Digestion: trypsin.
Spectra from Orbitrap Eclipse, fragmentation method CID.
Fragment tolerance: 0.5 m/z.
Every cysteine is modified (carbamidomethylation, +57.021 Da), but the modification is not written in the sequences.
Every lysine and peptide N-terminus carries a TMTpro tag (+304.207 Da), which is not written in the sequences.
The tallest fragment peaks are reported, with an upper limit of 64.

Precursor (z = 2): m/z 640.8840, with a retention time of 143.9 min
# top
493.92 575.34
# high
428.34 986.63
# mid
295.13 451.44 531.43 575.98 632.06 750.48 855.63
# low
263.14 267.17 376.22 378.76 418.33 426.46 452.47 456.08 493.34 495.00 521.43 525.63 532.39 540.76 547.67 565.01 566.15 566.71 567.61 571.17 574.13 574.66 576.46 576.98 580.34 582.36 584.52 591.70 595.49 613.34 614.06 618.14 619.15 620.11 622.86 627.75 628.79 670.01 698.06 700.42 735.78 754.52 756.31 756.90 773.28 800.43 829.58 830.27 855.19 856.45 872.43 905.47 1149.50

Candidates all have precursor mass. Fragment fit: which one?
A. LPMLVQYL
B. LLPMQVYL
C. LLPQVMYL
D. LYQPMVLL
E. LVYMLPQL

C. Matched b and y ions per candidate: 4 for A, 7 for B, 11 for C, 3 for D and 2 for E.

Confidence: secure
Fragment ions: y2 at 295.13; y6 at 750.48; b1 at 418.33; b2 at 531.43; b5 at 855.63; b6 at 986.63; p-H2O++ at 632.06; b2 isotope at 532.39; b5 isotope at 856.45